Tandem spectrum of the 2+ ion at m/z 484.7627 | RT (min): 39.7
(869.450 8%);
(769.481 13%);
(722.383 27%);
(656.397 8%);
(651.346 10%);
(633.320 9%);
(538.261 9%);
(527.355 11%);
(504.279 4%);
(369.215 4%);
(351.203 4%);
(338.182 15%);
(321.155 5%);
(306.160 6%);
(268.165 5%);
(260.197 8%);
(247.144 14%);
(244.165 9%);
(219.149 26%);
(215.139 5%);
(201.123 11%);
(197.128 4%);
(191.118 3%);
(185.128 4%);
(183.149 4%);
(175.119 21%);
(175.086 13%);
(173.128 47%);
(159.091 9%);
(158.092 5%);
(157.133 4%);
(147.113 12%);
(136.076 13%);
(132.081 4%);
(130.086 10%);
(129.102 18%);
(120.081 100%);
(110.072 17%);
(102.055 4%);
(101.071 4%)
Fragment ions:
120.081	Imm-F
722.383	y6
219.149	a2
175.119	y1
338.182	y2
247.144	b2
136.076	Imm-Y
651.346	y5
538.261	y4
869.450	y7
321.155	y2-NH3
158.092	y1-NH3
157.133	internal-AL-CO
185.128	internal-AL
102.055	Imm-E
Potential peptides:
* VFALAEYR [99%]
PTMs: none
Calculated monoisotopic mass: 967.5127 Da
Precursor error: -1.9 ppm
Bond coverage: 6 of 7
Measured neutral mass: 967.511 Da
Order not shown by the fragments: A5-E6

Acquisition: Sample source (organism): Homo sapiens. Immunoprecipitation with anti-PAX8, anti-HIF2A or rabbit IgG; on-bead trypsin digestion, C18 cleanup, Dionex Ultimate 3000 UHPLC coupled to Q Exactive. Experimental condition: material: cells; health: clear cell renal cell carcinoma; treatment: anti-PAX8 pull-down. Proteolytic enzyme: trypsin. Peptides were fragmented with HCD and the spectra were recorded on Q Exactive.